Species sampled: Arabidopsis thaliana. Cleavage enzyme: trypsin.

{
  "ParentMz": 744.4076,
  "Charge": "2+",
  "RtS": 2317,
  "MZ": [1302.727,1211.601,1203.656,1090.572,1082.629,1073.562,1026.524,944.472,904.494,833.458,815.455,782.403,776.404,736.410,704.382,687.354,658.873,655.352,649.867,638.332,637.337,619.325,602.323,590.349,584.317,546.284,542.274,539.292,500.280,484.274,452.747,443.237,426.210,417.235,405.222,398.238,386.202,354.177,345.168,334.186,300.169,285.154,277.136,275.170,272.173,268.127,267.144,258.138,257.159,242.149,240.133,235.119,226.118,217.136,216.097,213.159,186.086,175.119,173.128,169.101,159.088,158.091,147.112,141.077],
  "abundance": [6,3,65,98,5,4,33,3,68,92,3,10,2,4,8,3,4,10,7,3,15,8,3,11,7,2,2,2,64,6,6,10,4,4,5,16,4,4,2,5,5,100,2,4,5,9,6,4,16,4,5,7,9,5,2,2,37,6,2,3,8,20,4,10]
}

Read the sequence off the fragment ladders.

The precursor's neutral mass is 1486.801 Da, given m/z 744.4076 and charge 2+.

y series, read from the C-terminus, beginning at water plus a proton (19.018):
y1 147.112: +128.094 = K
y2 275.170: +128.058 = Q
y4 500.280: +225.110 = a gap that fits P + Q (order open)
y5 637.337: +137.057 = H
y6 736.410: +99.073 = V
y7 833.458: +97.048 = P
y8 904.494: +71.036 = A
y9 1090.572: +186.078 = W
y10 1203.656: +113.084 = L/I
y11 1302.727: +99.071 = V
The last y ion falls 185.08 short of MH+, which corresponds to a gap that fits A + N, or G + Q (order open)

In the b series, reading runs from the N-terminus and begins at a proton (1.007):
b2 186.086: +185.079 = a gap that fits A + N, or G + Q (order open)
b3 285.154: +99.068 = V
b4 398.238: +113.084 = L/I
b5 584.317: +186.079 = W
b6 655.352: +71.035 = A

Sequence with mass gaps: <gap 185.079>VLWAPVH<gap 225.110>QK. Any L could be I.

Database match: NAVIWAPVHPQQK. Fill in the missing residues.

NA weighs 185.080, for the gap of 185.079.
PQ weighs 225.111, for the gap of 225.110.
Total: 1486.804 Da calculated, 1486.801 Da from the precursor.

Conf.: 99%
Marked peaks: 147.112 y1, 158.091 a2, 186.086 b2, 213.159 internal-VI, 226.118 internal-PQ, 235.119 internal-HP, 257.159 a3, 267.144 b3-H2O, 268.127 b3-NH3, 272.173 internal-IW-CO, 275.170 y2, 285.154 b3, 300.169 internal-IW, 334.186 internal-PVH, 354.177 internal-PQQ, 386.202 y3-NH3, 398.238 b4, 405.222 internal-APVH, 417.235 y7^2, 452.747 y8^2, 500.280 y4, 584.317 b5, 637.337 y5, 638.332 b6-NH3, 655.352 b6, 687.354 internal-PVHPQQ, 736.410 y6, 833.458 y7, 904.494 y8, 1090.572 y9, 1203.656 y10, 1302.727 y11